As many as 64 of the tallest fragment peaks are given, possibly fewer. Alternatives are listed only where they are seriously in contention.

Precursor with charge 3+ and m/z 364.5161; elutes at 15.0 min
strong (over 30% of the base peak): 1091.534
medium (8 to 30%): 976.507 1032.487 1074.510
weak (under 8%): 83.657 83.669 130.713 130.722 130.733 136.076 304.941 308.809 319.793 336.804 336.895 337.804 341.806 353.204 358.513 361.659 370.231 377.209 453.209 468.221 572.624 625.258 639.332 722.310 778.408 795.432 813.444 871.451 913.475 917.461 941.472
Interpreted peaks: 453.209 (y3), 625.258 (y5), 722.310 (y6), 361.659 (y6++), 468.221 (y8++), 370.231 (b3), 639.332 (b6), 795.432 (b7), 353.204 (b3-NH3), 778.408 (b7-NH3), 941.472 (b8-NH3), 358.513 (p-H2O+++), 1091.534 (p), 136.076 (Imm-Y)
ID: RGRPGDRYD, 90%
PTMs: none
Monoisotopic mass: 1090.5268 Da
Error: -0.3 ppm
Intensity explained: 58%
Protein's organism: Homo sapiens

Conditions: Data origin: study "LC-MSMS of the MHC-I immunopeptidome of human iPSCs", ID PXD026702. The sample was prepared from Homo sapiens. Experimental condition: strain: Fibro-iPSC; material: cells; treatment: untreated; extract: MHC class I immunoprecipitation (W6/32). No enzymatic digestion preceded the measurement of these peptides. Tandem mass spectra were obtained on Q Exactive HF.